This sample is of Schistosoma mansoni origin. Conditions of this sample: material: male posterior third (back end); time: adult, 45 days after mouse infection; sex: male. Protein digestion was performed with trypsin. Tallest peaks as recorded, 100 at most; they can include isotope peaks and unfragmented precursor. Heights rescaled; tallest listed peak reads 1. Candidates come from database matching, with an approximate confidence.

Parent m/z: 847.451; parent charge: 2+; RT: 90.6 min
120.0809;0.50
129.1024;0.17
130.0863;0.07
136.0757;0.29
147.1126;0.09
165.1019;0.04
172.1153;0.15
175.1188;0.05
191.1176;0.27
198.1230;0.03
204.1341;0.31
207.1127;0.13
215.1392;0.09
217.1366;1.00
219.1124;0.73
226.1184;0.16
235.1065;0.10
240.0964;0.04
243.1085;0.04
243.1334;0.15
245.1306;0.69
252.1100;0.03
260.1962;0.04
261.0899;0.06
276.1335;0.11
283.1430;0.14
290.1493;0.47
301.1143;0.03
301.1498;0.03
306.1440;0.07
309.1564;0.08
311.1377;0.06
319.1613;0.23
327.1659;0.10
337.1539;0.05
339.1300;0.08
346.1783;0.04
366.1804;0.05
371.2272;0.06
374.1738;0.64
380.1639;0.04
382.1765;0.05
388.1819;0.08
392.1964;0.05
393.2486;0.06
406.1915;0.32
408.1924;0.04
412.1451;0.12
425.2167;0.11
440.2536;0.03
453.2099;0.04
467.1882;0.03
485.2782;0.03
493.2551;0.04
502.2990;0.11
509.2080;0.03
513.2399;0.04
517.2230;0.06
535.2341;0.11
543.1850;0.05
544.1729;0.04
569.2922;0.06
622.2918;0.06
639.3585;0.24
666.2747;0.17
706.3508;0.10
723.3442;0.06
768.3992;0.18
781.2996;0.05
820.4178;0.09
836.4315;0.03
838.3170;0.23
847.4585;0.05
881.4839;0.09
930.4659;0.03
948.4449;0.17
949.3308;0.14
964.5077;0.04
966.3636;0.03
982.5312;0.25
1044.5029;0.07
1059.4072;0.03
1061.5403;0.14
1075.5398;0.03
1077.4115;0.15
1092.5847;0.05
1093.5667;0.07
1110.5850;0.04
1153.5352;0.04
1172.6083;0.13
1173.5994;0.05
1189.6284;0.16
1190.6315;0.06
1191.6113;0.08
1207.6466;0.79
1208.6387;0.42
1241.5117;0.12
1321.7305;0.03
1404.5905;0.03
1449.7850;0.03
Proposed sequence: MIELPQTIEHNQLK - 0.99
PTMs: none | Elemental formula: C74H124N20O23S | Bonds covered: 11 of 13 | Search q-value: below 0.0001 | From protein: Major egg antigen (A0A5K4F2D7) | Protein positions: 191-204 | Neutral mass: 1692.887 Da | Residues the ladder does not order: M1-I2, N11-Q12
Ion assignments:
- y1, 147.1126
- y2, 260.1962
- y4, 502.2990
- y5, 639.3585
- y6, 768.3992
- y7, 881.4839
- y8, 982.5312
- y9, 1110.5850
- y10, 1207.6466
- y12, 1449.7850
- b2, 245.1306
- b3, 374.1738
- y1-18, 129.1024
- y1-17, 130.0863
- y3-17, 371.2272
- y4-17, 485.2782
- y8-18, 964.5077
- y9-18, 1092.5847
- y9-17, 1093.5667
- y10-18, 1189.6284
- a2, 217.1366
- a3, 346.1783
- PQT-18 internal, 309.1564
- PQT internal, 327.1659
- LPQT internal, 440.2536
- HNQL internal, 493.2551
- EHNQ internal, 509.2080
- PQTIE internal, 569.2922
- PQTIEH internal, 706.3508
- y10-18+i, 1190.6315